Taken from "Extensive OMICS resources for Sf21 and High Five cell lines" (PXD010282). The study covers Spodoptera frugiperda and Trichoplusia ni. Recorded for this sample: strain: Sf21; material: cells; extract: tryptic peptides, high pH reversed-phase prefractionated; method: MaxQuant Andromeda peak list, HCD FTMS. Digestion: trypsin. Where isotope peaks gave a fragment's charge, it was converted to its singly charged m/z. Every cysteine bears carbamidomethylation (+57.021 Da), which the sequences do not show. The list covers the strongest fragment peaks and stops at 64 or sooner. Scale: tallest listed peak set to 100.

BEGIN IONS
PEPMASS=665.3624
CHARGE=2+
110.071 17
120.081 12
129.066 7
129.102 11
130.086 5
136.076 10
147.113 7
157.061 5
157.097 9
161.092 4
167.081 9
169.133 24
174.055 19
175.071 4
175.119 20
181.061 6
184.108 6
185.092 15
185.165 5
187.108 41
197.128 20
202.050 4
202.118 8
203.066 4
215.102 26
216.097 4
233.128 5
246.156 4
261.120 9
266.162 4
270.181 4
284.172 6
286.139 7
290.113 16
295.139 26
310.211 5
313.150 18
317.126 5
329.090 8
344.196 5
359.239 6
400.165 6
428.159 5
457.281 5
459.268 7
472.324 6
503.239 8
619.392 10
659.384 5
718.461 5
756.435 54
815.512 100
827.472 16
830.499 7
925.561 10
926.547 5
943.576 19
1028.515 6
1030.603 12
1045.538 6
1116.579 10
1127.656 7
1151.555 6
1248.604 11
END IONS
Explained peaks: 175.119 -> y1 | 246.156 -> y2 | 359.239 -> y3 | 472.324 -> y4 | 619.392 -> y5 | 718.461 -> y6 | 815.512 -> y7 | 943.576 -> y8 | 1030.603 -> y9 | 1127.656 -> y10 | 203.066 -> b2 | 926.547 -> y8-NH3 | 175.071 -> a2 | 295.139 -> internal PSQ-H2O | 313.150 -> internal PSQ | 344.196 -> internal PVF | 457.281 -> internal PVFL | 120.081 -> imm(F)
Top hit: SDPSQPVFLLAR 0.99
Mods: none; Calculated mass: 1328.7089 Da; Precursor error: +1.0 ppm; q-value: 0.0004; From protein: Uncharacterized protein LOC118264379 (LOC118264379, A0A9R0E9D5); Residues: 513-524; Species: Spodoptera frugiperda; Measured neutral mass: 1328.710 Da; Stretches of unproven order: S1-D2